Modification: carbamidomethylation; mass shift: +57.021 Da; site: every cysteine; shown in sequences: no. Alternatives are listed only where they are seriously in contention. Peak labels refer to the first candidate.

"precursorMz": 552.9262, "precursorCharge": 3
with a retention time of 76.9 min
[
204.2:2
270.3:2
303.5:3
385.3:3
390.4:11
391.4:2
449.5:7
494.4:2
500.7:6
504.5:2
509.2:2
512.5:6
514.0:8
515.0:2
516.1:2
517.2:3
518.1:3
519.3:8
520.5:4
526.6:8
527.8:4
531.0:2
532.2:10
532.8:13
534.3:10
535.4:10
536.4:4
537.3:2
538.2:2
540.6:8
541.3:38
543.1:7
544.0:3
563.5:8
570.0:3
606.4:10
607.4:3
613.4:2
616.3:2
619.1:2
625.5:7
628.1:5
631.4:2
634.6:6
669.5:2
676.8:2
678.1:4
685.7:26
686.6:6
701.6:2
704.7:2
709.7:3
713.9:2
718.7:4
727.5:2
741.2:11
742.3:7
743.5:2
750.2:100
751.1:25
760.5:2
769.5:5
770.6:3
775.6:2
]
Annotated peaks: none made
ID: no confident match

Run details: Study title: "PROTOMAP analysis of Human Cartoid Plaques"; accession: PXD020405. Sample from Homo sapiens. The sample: material: carotid atherosclerotic plaque tissue; clinical group: carotid atherosclerosis; method: SDS-PAGE in-gel tryptic digest, label-free LC-MS/MS; fraction: gel band 14. For digestion, trypsin was used. The peptide ions were fragmented by CID. The fragment scans are low resolution (about ±0.5 m/z).